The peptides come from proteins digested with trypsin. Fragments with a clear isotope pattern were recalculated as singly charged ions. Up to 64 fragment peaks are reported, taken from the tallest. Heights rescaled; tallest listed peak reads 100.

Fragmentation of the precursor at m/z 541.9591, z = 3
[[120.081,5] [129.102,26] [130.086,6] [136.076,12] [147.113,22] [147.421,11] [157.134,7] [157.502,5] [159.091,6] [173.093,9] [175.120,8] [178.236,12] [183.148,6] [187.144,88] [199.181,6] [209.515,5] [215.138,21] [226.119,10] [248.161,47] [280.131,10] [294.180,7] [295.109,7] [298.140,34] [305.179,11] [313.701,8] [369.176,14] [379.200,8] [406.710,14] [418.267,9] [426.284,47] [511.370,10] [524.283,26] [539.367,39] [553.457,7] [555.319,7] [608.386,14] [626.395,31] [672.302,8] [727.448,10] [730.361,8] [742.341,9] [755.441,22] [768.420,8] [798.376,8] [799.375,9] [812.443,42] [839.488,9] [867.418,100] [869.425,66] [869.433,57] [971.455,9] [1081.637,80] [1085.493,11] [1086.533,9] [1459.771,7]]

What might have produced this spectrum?
RGIVLSEGPC(+57.02)HLGTK
Chance of being right: 0.99

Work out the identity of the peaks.
y1-H2O (129.102), y1-NH3 (130.086), y1 (147.113), y2 (248.161), y3 (305.179), b6 2+ (313.701), y7 2+ (406.710), y4 (418.267), b4 (426.284), a5 (511.370), b5 (539.367), y5 (555.319), b6-H2O (608.386), b6 (626.395), a7 (727.448), b7 (755.441), y8 (869.433), y10 (1085.493), b14-H2O (1459.771)

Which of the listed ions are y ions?
y1, y2, y3, y4, y5, y7, y8 and y10.